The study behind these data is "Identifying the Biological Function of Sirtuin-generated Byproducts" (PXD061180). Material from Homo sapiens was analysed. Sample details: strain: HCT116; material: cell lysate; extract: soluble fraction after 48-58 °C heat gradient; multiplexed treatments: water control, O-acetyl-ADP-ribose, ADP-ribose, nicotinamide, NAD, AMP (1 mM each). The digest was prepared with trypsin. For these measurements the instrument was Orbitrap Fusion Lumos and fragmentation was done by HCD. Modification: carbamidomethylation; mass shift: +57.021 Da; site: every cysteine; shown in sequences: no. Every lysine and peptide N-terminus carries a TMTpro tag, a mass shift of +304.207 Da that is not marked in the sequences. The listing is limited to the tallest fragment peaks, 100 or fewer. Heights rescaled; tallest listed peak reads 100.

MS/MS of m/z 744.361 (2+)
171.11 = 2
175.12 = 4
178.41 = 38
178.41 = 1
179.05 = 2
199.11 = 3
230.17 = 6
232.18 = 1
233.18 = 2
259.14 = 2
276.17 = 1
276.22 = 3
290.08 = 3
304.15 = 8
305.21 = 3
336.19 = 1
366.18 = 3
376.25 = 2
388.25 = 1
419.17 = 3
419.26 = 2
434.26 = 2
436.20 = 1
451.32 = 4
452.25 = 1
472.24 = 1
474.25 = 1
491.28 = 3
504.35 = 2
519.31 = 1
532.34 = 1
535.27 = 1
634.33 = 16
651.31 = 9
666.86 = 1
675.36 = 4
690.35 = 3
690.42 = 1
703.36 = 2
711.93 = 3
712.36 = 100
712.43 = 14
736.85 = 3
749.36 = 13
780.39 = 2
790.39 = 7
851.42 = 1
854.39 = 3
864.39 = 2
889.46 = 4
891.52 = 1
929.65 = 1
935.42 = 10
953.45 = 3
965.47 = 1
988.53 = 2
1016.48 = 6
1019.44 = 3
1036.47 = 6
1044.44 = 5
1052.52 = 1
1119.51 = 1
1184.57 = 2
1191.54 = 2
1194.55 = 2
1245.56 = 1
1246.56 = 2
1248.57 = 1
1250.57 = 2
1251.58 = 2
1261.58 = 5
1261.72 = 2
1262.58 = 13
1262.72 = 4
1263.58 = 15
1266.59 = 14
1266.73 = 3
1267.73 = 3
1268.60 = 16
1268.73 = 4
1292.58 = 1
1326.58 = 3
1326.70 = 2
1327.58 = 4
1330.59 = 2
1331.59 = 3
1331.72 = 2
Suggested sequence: M[+15.9949]TADDVVCTR 99%
Formula: C53[13C]7H103N15[15N]2O22S2
Calculated mass: 1486.7081 Da
Share of listed intensity explained: 44%
From protein: Cellular retinoic acid-binding protein 2 (CRABP2, P29373)
Position in protein: 124-133
Protein's organism: Homo sapiens
Specificity: one end was not made by the enzyme
Stretches of unproven order: none
Annotation:
- y1, 175.12
- y2-NH3, 259.14
- y2, 276.17
- cleaved tag, 305.21
- y6-H2O^2, 366.18
- y3-NH3, 419.17
- y3, 436.20
- b1, 452.25
- y4, 535.27
- y5, 634.33
- b4-CH4SO, 675.36
- prec-CH4SO^2, 712.36
- y6, 749.36
- b5-CH4SO, 790.39
- b5, 854.39
- y7, 864.39
- b6-CH4SO, 889.46
- y8, 935.42
- b6, 953.45
- b7-CH4SO, 988.53
- y9-NH3, 1019.44
- y9, 1036.47
- b7, 1052.52
- b8-H2O, 1194.55